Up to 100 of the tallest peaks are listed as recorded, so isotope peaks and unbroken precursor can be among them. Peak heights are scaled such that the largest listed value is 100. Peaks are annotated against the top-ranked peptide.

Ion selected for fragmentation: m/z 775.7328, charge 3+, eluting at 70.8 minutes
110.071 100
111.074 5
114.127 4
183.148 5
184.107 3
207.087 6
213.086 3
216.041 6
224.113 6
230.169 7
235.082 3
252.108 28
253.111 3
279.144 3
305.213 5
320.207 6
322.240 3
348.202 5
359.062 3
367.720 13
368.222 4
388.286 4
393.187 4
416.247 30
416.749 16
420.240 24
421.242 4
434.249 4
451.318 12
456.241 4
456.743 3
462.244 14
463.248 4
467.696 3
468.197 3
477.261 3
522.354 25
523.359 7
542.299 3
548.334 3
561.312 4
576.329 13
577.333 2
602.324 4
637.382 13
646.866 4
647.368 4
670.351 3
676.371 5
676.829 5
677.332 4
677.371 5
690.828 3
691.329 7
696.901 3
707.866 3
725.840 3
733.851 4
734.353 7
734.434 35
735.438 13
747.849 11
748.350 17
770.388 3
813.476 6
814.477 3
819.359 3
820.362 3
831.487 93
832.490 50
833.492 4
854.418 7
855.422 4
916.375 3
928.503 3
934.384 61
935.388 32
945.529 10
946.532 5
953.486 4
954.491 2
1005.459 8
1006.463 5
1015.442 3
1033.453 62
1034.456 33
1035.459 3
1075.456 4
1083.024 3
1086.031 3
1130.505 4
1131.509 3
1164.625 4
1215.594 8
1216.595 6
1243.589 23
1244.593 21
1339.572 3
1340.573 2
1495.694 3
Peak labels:
451.32 y1 +K(tmtpro)
522.35 y2 +A
637.38 y3 +D
734.43 y4 +P
367.72 y4++
831.49 y5 +P
416.25 y5++
945.53 y6 +N
646.87 y9++ +PLH
420.24 b1 +(tmtpro)-D
477.26 b2 +G
576.33 b3 +V
819.36 b4 +Y(ph)
934.38 b5 +D
1033.45 b6 +V
1130.51 b7 +P
1243.59 b8 +L
690.83 b9++ +H
747.85 b10++ +N
813.48 y5-H2O
928.50 y6-NH3
916.38 b5-H2O
1015.44 b6-H2O
548.33 a3
1005.46 a6
1215.59 a8
213.09 PD internal
224.11 HN-CO internal
252.11 HN internal
348.20 PLH internal
359.06 Y(ph)D internal
462.24 PLHN internal
110.07 imm(H)
216.04 imm(Y(ph))
305.21 intact tag
111.07 imm(H) isotope
253.11 HN internal isotope
368.22 y4++ isotope
416.75 y5++ isotope
421.24 b1 isotope
463.25 PLHN internal isotope
523.36 y2 isotope
577.33 b3 isotope
647.37 y9++ isotope
735.44 y4 isotope
748.35 b10++ isotope
814.48 y5-H2O isotope
820.36 b4 isotope
832.49 y5 isotope
833.49 y5 2nd isotope
935.39 b5 isotope
946.53 y6 isotope
1006.46 a6 isotope
1034.46 b6 isotope
1035.46 b6 2nd isotope
1131.51 b7 isotope
1216.60 a8 isotope
1244.59 b8 isotope
Possible identities:
1. (tmtpro)-DGVY(ph)DVPLHNPPDAK(tmtpro): almost certain
Chemical formula: C89[13C]14H160N21[15N]4O33P
Precursor mass error: +2.9 ppm
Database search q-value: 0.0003
Protein: Enhancer of filamentation 1 (NEDD9, Q14511)
Residues the ladder does not order: none

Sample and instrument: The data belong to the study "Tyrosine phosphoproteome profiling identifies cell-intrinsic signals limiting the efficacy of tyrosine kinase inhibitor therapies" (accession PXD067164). The sample comes from Homo sapiens. Conditions of this sample: material: cultured cancer cells; medium: RPMI-1640 with 10% FBS; extract: phosphotyrosine peptide immunoprecipitation then Fe-NTA enrichment. Cleavage enzyme: trypsin. Instrument: Orbitrap Exploris 480, HCD.